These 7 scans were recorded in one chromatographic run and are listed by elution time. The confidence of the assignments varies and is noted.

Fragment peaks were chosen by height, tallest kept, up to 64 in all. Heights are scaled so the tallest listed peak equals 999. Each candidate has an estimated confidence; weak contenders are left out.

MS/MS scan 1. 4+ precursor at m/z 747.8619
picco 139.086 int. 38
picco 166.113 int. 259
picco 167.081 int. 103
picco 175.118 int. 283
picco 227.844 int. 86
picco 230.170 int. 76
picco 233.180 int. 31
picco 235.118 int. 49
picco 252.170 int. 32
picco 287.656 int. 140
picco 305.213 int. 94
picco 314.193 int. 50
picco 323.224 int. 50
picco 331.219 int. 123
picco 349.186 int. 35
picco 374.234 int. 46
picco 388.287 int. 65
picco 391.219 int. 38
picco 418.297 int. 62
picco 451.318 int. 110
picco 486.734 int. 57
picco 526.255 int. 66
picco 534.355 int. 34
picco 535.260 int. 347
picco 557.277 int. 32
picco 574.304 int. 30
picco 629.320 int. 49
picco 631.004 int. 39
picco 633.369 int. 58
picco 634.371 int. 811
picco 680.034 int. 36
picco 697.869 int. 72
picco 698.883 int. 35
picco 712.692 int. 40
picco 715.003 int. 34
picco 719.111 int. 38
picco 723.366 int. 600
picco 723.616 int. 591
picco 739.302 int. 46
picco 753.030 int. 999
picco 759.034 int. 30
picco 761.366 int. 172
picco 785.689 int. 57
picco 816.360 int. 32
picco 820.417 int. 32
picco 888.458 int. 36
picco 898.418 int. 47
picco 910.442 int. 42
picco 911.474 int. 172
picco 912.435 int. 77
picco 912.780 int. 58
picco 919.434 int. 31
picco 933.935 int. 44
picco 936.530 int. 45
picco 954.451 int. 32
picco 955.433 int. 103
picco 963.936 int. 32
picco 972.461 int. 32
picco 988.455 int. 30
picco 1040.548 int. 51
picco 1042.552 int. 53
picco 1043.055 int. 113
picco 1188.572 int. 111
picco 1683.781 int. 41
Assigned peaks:
- 175.12: y1 +R
- 331.22: y2 +R
- 166.11: y2++
- 574.30: y4 +QD
- 287.66: y4++
- 972.46: y7 +PWD
- 486.73: y7++
- 535.26: y8++ +P
- 785.69: y20+++
- 418.30: b1 +[+304.2071]-L
- 634.37: b3 +TD
- 697.87: b10++
- 820.42: b13++ +TGS
- 314.19: y2-NH3
- 557.28: y4-NH3
- 954.45: y7-H2O
- 955.43: y7-NH3
- 526.26: y8-H2O++
- 898.42: y16-H3PO4++
- 933.94: y17-H3PO4++
- 911.47: b15-H3PO4++
- 723.37: prec-H3PO4++++
- 235.12: internal-PH
- 391.22: internal-PHR
- 739.30: internal-PPWDQD
- 305.21: tag ion
- 723.62: prec-H3PO4++++ M+1
ID: [+304.2071]-LTDPHRAPSDTGSLS[+79.9663]PPWDQDRR (95%)

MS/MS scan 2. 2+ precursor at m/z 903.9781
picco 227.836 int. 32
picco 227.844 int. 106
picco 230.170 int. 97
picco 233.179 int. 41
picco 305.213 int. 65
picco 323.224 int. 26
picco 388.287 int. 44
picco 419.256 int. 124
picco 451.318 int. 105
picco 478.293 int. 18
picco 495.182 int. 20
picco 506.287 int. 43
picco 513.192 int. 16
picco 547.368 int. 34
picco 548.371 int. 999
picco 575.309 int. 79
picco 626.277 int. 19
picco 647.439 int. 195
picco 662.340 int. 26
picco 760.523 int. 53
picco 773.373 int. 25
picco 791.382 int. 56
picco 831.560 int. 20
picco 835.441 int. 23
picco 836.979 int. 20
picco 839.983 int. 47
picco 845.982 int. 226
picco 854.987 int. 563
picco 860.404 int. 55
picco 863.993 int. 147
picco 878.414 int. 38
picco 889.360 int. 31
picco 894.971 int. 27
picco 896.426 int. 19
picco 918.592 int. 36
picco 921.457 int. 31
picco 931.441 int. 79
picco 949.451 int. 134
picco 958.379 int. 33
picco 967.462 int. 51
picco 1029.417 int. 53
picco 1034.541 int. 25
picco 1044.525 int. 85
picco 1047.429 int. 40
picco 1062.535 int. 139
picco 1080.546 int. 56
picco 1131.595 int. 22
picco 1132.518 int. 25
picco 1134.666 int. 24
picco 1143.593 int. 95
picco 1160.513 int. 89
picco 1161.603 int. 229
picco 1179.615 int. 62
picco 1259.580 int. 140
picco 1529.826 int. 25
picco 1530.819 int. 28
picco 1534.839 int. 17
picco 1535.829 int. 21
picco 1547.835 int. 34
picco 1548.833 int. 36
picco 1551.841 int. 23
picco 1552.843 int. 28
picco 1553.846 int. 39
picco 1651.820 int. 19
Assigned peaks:
- 451.32: y1 +K[+304.2071]
- 548.37: y2 +P
- 647.44: y3 +V
- 760.52: y4 +I
- 831.56: y5 +A
- 918.59: y6 +S
- 1134.67: y8 +SE
- 419.26: b1 +[+304.2071]-N
- 506.29: b2 +S
- 889.36: b5 +S[+79.9663]SE
- 1047.43: b7 +SA
- 1160.51: b8 +I
- 1259.58: b9 +V
- 575.31: b3-H3PO4
- 662.34: b4-H3PO4
- 791.38: b5-H3PO4
- 878.41: b6-H3PO4
- 958.38: b6-H2O
- 949.45: b7-H3PO4
- 1029.42: b7-H2O
- 1062.54: b8-H3PO4
- 1161.60: b9-H3PO4
- 478.29: a2
- 1132.52: a8
- 854.99: prec-H3PO4++
- 894.97: prec-H2O++
- 305.21: tag ion
ID: [+304.2071]-NSS[+79.9663]SESAIVPK[+304.2071] (95%)

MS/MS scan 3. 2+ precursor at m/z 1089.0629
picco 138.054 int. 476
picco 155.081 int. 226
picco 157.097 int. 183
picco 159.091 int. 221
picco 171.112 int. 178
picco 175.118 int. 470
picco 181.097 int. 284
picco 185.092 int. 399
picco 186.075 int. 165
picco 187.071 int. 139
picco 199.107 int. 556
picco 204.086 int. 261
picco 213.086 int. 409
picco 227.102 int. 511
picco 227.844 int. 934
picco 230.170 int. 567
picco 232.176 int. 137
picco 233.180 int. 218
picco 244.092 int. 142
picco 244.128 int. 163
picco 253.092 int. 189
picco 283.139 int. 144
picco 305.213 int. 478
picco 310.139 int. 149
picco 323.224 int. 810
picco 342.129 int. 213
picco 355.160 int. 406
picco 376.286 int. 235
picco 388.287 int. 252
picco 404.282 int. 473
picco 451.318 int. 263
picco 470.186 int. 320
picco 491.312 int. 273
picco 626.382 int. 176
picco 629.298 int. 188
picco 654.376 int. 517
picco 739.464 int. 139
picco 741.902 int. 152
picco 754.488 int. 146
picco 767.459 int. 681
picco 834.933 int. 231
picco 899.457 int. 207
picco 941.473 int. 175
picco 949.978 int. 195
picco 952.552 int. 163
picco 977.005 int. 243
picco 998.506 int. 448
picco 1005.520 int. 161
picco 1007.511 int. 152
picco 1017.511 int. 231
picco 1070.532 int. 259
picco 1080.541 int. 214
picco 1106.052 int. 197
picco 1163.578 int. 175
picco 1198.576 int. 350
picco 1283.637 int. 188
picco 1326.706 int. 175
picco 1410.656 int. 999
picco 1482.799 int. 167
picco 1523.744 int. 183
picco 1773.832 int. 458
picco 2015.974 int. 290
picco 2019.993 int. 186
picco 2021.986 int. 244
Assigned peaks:
- 175.12: y1 +R
- 629.30: y6
- 941.47: y9 +IAQ
- 1198.58: y11 +EQ
- 1410.66: y13 +PD
- 1523.74: y14 +I
- 1773.83: y16 +SY
- 404.28: b1 +[+304.2071]-V
- 491.31: b2 +S
- 654.38: b3 +Y
- 767.46: b4 +I
- 376.29: a1
- 626.38: a3
- 739.46: a4
- 1080.54: prec-NH3++
- 283.14: internal-QGP
- 342.13: internal-PDE
- 470.19: internal-PDEQ
- 305.21: tag ion
ID: [+304.2071]-VSYIPDEQIAQGPENGR (99%)

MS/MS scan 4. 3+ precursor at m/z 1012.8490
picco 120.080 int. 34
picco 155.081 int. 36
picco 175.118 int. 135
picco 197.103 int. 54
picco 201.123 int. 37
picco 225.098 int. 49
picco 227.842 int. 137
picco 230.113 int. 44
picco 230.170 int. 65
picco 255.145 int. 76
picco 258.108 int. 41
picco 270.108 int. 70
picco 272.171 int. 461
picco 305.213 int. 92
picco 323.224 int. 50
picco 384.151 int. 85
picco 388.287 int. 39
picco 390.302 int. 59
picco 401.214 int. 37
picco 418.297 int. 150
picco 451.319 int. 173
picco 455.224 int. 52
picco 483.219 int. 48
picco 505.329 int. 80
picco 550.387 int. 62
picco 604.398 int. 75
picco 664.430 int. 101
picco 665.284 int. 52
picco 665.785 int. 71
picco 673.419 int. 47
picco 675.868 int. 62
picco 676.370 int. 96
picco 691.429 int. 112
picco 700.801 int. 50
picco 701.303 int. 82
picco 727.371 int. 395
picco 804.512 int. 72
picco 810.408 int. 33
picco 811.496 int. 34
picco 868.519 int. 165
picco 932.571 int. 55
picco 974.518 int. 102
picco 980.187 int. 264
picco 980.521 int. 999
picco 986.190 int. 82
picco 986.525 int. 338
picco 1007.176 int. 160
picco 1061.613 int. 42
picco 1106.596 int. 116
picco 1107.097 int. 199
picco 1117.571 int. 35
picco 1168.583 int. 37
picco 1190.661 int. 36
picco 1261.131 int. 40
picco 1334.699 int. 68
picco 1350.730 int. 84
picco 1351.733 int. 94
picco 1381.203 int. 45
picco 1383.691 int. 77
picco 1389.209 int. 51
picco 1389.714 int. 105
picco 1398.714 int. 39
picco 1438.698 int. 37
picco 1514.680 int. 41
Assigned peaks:
- 175.12: y1 +R
- 272.17: y2 +P
- 401.21: y3 +E
- 727.37: y6 +PTQ
- 418.30: b1 +[+304.2071]-I
- 505.33: b2 +S
- 604.40: b3 +V
- 691.43: b4 +S
- 804.51: b5 +L
- 932.57: b6 +Q
- 1061.61: b7 +E
- 1190.66: b8 +E
- 255.15: y2-NH3
- 810.41: y7-H3PO4
- 1261.13: y25-H3PO4++
- 673.42: b4-H2O
- 1106.60: b20-H3PO4++
- 390.30: a1
- 980.19: prec-H3PO4+++
- 1007.18: prec-NH3+++
- 305.21: tag ion
- 1107.10: b20-H3PO4++ M+1
ID: [+304.2071]-ISVSLQEEASGGSLAAPART[+79.9663]PTQEPR (90%)

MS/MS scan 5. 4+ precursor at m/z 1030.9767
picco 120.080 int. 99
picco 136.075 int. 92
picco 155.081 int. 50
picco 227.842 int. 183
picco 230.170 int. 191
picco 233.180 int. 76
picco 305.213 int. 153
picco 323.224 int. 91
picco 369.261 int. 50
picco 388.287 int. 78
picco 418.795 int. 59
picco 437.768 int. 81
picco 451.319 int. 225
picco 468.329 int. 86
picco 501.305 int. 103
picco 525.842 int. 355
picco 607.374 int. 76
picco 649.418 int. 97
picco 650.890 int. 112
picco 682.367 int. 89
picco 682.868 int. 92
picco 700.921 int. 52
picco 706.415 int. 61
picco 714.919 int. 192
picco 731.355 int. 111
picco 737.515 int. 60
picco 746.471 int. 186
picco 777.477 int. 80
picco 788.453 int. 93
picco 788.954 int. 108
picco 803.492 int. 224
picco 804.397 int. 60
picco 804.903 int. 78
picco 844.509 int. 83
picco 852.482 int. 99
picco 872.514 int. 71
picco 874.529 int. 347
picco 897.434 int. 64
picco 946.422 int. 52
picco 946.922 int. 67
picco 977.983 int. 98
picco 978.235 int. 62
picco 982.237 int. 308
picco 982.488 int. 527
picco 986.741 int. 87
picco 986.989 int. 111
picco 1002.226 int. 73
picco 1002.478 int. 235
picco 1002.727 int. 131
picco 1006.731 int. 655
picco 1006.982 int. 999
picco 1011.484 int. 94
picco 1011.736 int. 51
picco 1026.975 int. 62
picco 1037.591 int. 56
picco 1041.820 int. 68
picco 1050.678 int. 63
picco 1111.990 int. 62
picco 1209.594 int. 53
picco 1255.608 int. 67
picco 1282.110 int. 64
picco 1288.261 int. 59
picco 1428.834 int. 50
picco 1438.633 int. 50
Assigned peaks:
- 451.32: y1 +K[+304.2071]
- 649.42: y3 +PT
- 746.47: y4 +P
- 803.49: y5 +G
- 731.36: y10++
- 946.42: y14++
- 737.52: b1 +[+304.2071]-K[+304.2071]
- 369.26: b1++
- 418.80: b2++ +V
- 468.33: b3++ +V
- 1050.68: b4 +D
- 525.84: b4++
- 607.37: b5++ +Y
- 650.89: b6++ +S
- 1428.83: b7 +Q
- 714.92: b7++
- 788.45: b8++ +F
- 852.48: b9++ +Q
- 872.51: y6-H3PO4
- 682.37: y10-H3PO4++
- 804.40: y12-H3PO4++
- 897.43: y14-H3PO4++
- 120.08: immonium F
- 136.08: immonium Y
- 305.21: tag ion
- 682.87: y10-H3PO4++ M+1
- 788.95: b8++ M+1
- 804.90: y12-H3PO4++ M+1
- 946.92: y14++ M+1
ID: [+304.2071]-K[+304.2071]VVDYSQFQES[+79.9663]DDADEDYGRDS[+79.9663]GPPTK[+304.2071] (99%)

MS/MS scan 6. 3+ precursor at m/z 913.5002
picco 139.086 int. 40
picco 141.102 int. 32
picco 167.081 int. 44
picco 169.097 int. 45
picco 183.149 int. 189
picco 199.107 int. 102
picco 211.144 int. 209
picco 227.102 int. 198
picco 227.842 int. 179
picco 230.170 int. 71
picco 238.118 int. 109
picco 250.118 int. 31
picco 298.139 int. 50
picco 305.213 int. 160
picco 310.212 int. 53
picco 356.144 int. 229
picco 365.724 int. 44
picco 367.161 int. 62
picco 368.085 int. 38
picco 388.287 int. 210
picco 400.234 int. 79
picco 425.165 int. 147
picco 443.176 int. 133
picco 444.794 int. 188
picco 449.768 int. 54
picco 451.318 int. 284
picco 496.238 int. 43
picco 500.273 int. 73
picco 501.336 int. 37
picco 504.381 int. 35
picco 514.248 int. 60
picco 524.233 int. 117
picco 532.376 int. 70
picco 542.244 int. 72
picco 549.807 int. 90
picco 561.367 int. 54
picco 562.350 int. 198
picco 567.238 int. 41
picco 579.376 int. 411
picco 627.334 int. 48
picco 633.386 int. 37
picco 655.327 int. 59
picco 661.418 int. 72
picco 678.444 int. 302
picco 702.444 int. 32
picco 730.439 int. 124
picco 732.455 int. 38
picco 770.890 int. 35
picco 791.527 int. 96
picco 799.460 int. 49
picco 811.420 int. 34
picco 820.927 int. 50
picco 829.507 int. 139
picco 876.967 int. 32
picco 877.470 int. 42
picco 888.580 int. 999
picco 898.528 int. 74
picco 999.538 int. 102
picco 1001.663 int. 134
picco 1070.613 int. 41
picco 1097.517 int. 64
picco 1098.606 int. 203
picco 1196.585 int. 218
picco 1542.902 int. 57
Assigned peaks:
- 451.32: y1 +K[+304.2071]
- 678.44: y4 +IGG
- 791.53: y5 +L
- 888.58: y6 +P
- 444.79: y6++
- 1001.66: y7 +L
- 501.34: y7++
- 661.42: y4-NH3
- 770.89: b8-H3PO4++
- 876.97: b10-H3PO4++
- 310.21: internal-VLP
- 305.21: tag ion
- 877.47: b10-H3PO4++ M+1
ID: [+304.2071]-DS[+79.9663]LT[+79.9663]GK[+304.2071]MHVLPLIGGK[+304.2071] (90%)

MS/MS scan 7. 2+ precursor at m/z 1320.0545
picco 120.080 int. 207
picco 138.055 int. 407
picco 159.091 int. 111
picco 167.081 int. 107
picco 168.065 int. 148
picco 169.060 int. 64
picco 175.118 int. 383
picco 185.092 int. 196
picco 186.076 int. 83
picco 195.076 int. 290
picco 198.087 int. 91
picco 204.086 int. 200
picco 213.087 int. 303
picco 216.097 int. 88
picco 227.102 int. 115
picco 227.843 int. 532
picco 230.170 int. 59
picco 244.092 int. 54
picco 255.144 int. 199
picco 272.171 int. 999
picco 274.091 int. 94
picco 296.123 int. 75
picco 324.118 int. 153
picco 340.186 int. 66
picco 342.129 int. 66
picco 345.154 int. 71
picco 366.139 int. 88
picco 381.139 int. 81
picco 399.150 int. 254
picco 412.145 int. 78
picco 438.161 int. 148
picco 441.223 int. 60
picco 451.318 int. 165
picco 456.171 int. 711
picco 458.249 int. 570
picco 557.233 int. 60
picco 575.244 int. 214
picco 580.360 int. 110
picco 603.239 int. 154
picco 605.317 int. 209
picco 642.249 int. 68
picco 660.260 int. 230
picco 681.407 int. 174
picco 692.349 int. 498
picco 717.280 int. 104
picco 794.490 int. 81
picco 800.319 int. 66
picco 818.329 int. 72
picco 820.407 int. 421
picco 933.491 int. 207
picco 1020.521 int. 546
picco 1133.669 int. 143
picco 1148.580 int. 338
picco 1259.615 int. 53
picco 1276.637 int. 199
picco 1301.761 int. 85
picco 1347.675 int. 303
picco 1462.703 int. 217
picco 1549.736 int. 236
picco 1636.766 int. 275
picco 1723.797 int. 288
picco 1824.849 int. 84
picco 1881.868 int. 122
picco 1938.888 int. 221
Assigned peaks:
- 175.12: y1 +R
- 272.17: y2 +P
- 458.25: y3 +W
- 605.32: y4 +F
- 692.35: y5 +S
- 820.41: y6 +Q
- 933.49: y7 +L
- 1020.52: y8 +S
- 1148.58: y9 +Q
- 1276.64: y10 +Q
- 1347.68: y11 +A
- 1462.70: y12 +D
- 1549.74: y13 +S
- 1636.77: y14 +S
- 1723.80: y15 +S
- 1824.85: y16 +T
- 1881.87: y17 +G
- 1938.89: y18 +G
- 255.14: y2-NH3
- 441.22: y3-NH3
- 1259.62: y10-NH3
- 213.09: b2-H3PO4
- 342.13: b3-H3PO4
- 399.15: b4-H3PO4
- 456.17: b5-H3PO4
- 603.24: b6-H3PO4
- 660.26: b7-H3PO4
- 717.28: b8-H3PO4
- 818.33: b9-H3PO4
- 198.09: internal-QS-H2O
- 216.10: internal-QS
- 244.09: internal-EGG
- 120.08: immonium F
- 159.09: immonium W
ID: [+42.0106]-ST[+79.9663]EGGFGGTSSSDAQQSLQSFWPR (55%); else [+42.0106]-S[+79.9663]TEGGFGGTSSSDAQQSLQSFWPR (40%)

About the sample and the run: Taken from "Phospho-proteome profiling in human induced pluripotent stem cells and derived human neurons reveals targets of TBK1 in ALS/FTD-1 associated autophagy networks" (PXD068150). Organism(s): Homo sapiens. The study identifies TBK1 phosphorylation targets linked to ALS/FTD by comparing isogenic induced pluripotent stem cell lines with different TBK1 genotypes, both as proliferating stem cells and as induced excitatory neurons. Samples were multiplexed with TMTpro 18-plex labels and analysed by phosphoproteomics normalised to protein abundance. Sample conditions: method: TMTpro 18-plex, Orbitrap HCD MS2. Protein digestion was performed with trypsin. Fragmentation method: HCD.